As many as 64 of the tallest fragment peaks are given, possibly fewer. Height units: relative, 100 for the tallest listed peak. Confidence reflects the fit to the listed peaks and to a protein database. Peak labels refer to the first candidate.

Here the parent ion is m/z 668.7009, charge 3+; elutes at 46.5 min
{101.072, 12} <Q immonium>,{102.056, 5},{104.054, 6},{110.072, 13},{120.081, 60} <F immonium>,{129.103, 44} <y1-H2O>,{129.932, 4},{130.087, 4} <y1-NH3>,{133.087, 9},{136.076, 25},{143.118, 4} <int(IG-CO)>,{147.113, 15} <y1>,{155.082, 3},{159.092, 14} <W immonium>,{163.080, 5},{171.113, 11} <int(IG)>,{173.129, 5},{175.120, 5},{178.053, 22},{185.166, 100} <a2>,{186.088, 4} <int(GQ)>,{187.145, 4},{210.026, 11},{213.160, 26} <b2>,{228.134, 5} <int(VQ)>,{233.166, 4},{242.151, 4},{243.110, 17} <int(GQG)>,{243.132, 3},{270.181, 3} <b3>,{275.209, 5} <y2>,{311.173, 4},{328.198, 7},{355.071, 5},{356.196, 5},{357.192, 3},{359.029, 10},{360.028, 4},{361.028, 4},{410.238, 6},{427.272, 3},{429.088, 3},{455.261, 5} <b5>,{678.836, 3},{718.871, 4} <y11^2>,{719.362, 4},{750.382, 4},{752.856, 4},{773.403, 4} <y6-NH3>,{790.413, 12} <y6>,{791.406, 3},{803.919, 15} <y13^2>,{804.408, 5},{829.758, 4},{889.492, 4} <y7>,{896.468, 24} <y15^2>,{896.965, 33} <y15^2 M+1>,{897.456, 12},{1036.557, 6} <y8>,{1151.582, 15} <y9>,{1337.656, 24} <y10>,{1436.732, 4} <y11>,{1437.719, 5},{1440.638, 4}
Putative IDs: {"VIGQGLVWDFVQSNWKK": "99%"}
Calculated monoisotopic mass: 2003.0629 Da
Precursor mass error: +9.0 ppm
Explained intensity: 67%
Protein match: Aminopeptidase N (ANPEP, P15144)
Measured neutral mass: 2003.081 Da
Order not fixed by the main ion series: V1-I2, Q12-W15

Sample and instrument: Species sampled: Homo sapiens. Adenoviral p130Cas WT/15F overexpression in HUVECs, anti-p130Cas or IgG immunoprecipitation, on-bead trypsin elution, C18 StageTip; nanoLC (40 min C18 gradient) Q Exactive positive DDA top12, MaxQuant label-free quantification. Sample conditions: strain: HUVEC; material: endothelial cell lysate immunoprecipitate; treatment: VEGF; time: 10 min; extract: control IP (mouse IgG); method: nanoLC-MS/MS Q Exactive, label-free DDA. Acquired with HCD fragmentation.